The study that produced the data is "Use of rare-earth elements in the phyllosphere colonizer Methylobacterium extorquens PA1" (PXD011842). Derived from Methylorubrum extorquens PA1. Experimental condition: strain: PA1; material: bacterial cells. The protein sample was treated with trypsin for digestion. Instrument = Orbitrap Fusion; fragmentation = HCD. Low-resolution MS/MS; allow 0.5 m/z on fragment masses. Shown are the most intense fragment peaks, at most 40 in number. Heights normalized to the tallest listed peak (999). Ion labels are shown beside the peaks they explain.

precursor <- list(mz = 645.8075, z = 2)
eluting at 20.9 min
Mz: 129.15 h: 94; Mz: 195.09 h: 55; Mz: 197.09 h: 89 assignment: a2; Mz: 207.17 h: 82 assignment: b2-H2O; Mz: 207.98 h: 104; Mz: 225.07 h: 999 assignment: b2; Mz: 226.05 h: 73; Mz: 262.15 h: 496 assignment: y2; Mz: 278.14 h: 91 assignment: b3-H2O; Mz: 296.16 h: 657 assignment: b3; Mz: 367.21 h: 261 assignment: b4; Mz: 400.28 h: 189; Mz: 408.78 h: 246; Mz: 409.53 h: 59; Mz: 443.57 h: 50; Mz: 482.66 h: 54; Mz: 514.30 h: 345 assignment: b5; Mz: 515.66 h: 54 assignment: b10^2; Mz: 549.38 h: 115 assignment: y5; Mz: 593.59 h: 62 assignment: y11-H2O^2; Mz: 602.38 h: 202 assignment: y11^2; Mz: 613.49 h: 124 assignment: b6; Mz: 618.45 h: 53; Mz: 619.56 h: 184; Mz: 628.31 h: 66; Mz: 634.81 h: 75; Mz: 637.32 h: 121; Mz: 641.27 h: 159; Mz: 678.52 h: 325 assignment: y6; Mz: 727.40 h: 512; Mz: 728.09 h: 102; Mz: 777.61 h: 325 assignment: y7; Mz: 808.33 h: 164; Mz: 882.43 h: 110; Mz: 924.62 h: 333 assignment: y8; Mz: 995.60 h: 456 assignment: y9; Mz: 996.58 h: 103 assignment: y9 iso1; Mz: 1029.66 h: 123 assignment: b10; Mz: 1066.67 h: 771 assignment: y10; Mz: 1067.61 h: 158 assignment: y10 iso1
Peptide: SHAAFVETADSR - confident, 99%
Modified residues: none | Monoisotopic mass: 1289.6000 Da | Error: +0.3 ppm | Cleavages seen: 8 of 11 | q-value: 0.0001